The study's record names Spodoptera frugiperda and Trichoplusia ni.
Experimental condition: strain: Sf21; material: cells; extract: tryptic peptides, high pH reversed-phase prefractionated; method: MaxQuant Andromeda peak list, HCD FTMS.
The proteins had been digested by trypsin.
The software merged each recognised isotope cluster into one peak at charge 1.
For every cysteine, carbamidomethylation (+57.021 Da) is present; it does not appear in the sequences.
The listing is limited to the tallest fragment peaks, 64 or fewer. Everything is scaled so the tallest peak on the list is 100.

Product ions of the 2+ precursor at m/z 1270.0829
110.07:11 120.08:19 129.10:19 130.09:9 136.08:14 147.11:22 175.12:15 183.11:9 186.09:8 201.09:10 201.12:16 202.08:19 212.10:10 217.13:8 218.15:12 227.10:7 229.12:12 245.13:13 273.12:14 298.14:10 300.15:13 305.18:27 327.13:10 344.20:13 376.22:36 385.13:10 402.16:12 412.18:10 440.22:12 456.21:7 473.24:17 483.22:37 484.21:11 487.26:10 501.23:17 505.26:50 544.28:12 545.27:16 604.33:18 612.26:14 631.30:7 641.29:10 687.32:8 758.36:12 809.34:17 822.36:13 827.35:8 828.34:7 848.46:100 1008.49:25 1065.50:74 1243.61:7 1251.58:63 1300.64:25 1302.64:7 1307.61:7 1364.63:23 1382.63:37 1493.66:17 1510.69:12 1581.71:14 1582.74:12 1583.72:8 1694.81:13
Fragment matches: 147.11 y1 +K, 218.15 y2 +A, 305.18 y3 +S, 376.22 y4 +A, 505.26 y5 +E, 604.33 y6 +V, 848.46 y8 +PF, 1008.49 y9 +C, 1065.50 y10 +G, 1251.58 y11 +W, 1382.63 y12 +M, 1510.69 y13 +Q, 1581.71 y14 +A, 1694.81 y15 +L, 229.12 b2 +EV, 501.23 b5 +SNA, 129.10 y1-H2O, 130.09 y1-NH3, 487.26 y5-H2O, 1493.66 y13-NH3, 298.14 b3-H2O, 412.18 b4-H2O, 483.22 b5-H2O, 484.21 b5-NH3, 612.26 b6-H2O, 827.35 b9-H2O, 828.34 b9-NH3, 201.12 a2, 473.24 a5, 186.09 int(NA), 201.09 int(AE), 202.08 int(SN), 217.13 int(PF-CO), 245.13 int(PF), 273.12 int(SNA), 344.20 int(PFV), 544.28 int(PFVEA), 120.08 Imm-F
Suggested sequence: EVSNAEGSALAQMWGCPFVEASAK - secure, 99%
Modified residues: only the fixed ones
Chemical formula: C109H167N29O37S2
Calculated monoisotopic mass: 2538.1519 Da
Mass error: -0.3 ppm
Bond coverage: 16 of 23
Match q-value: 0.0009
From protein: small monomeric GTPase (LOC118274275, A0A2H1W197)
Protein positions: 125-148
Taxon: Spodoptera frugiperda
Measured neutral mass: 2538.151 Da
Order taken from the database: E1-V2, S3-A5, E6-A9, P17-F18